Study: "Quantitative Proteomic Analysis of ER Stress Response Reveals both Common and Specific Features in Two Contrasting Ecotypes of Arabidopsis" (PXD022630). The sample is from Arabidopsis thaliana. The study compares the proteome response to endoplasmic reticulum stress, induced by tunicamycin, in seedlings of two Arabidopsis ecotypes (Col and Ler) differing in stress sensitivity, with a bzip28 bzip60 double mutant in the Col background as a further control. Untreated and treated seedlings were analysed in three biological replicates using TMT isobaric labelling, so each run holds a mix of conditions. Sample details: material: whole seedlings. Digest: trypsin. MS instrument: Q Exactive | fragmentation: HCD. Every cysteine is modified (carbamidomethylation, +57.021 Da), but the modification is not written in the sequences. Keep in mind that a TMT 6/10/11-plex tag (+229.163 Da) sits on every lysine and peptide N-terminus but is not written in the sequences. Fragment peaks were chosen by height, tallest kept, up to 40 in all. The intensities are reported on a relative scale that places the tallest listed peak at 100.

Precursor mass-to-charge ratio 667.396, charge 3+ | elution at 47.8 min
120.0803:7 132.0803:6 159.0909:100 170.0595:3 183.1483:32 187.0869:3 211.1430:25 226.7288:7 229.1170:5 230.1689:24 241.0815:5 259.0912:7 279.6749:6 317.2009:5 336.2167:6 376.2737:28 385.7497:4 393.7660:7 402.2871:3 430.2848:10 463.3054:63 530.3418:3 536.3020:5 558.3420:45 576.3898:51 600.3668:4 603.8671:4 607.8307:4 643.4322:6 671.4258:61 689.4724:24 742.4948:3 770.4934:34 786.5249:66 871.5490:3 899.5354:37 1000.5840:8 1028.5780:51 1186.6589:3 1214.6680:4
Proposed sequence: SIQLVEEWPLISK
P(correct): 99%
Competing matches: none
PTMs: only the fixed ones
Calculated monoisotopic mass: 1999.1760 Da
Explained intensity: 92%
Residues whose order the peaks leave open: none
Matched peaks: 159.0909 imm W, 786.5249 y5, 463.3054 y2, 671.4258 b4, 576.3898 y3, 1028.5780 b7, 558.3420 b3, 899.5354 b6, 770.4934 b5, 183.1483 internal PL-CO, 376.2737 y1, 211.1430 internal PL, 689.4724 y4, 230.1689 intact tag, 430.2848 b2, 1000.5840 precursor^2, 259.0912 internal EE, 393.7660 y5^2, 643.4322 a4, 241.0815 internal EE-H2O, 317.2009 b1, 229.1170 internal VE, 871.5490 a6, 530.3418 a3, 402.2871 a2, 742.4948 a5